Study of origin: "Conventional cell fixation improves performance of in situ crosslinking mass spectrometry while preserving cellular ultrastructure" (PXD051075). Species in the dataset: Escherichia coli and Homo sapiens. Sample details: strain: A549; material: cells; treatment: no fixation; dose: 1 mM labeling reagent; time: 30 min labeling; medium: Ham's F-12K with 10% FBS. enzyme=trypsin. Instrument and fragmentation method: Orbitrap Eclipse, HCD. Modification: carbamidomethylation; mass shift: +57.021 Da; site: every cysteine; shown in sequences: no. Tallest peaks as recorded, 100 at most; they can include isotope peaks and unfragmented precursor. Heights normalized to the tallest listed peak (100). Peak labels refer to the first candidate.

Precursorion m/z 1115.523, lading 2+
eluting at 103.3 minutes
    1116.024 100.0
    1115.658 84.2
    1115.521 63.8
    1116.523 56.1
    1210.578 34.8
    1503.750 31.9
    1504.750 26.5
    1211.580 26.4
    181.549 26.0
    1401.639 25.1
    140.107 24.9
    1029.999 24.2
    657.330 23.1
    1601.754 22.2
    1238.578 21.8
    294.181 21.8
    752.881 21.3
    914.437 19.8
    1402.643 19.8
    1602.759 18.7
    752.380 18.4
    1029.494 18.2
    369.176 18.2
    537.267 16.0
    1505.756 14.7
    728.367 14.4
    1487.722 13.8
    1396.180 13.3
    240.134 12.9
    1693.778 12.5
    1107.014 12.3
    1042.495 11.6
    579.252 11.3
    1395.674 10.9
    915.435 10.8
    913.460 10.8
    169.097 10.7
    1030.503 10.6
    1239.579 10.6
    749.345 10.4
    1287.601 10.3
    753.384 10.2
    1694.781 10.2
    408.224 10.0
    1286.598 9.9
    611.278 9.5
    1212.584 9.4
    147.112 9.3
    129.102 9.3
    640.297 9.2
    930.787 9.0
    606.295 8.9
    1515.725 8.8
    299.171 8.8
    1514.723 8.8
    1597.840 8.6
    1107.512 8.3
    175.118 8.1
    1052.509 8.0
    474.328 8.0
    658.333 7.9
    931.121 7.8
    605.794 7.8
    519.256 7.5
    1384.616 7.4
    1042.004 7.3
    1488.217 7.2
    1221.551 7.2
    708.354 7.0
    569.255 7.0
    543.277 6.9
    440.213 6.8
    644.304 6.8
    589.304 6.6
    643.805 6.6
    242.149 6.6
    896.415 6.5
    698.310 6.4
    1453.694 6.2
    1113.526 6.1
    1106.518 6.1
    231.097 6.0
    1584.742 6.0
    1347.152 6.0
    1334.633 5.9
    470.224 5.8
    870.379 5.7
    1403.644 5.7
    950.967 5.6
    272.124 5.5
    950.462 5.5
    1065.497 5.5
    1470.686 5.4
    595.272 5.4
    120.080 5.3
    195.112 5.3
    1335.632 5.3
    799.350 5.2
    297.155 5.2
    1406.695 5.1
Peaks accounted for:
- Imm-F, 120.080
- y1-H2O, 129.102
- y1, 147.112
- y2, 294.181
- int. GGK[Propionyl], 299.171
- y3, 408.224
- y4-H2O, 519.256
- y4, 537.267
- b7-H2O, 611.278
- b8-H2O, 698.310
- y6, 749.345
- y7, 896.415
- y16^2, 950.462
- y16^2 isotope, 950.967
- y18^2, 1029.494
- y18^2 isotope, 1029.999
- y18^2 2nd isotope, 1030.503
- y8, 1052.509
- p-H2O^2, 1106.518
- p-NH3^2, 1107.014
- p-NH3^2 isotope, 1107.512
- p^2, 1115.521
- p^2 isotope, 1116.024
- p^2 2nd isotope, 1116.523
- y10-NH3, 1221.551
- y10, 1238.578
- y10 isotope, 1239.579
- b13, 1334.633
- b13 isotope, 1335.632
- y11-NH3, 1384.616
- y11, 1401.639
- y11 isotope, 1402.643
- y11 2nd isotope, 1403.644
- y12, 1514.723
- y12 isotope, 1515.725
- y13-NH3, 1584.742
- y13, 1601.754
- y13 isotope, 1602.759
- b16, 1693.778
- b16 isotope, 1694.781
Best hit: GDGTGGK[Propionyl]SIYGERFPDENFK (probable)
PTMs: propionylation on K7
Chemical formula: C98H144N26O34
Calculated monoisotopic mass: 2229.0338 Da
Backbone bonds with an ion: 13 of 19
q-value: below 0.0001
Protein's organism: Homo sapiens
Measured neutral mass: 2229.031 Da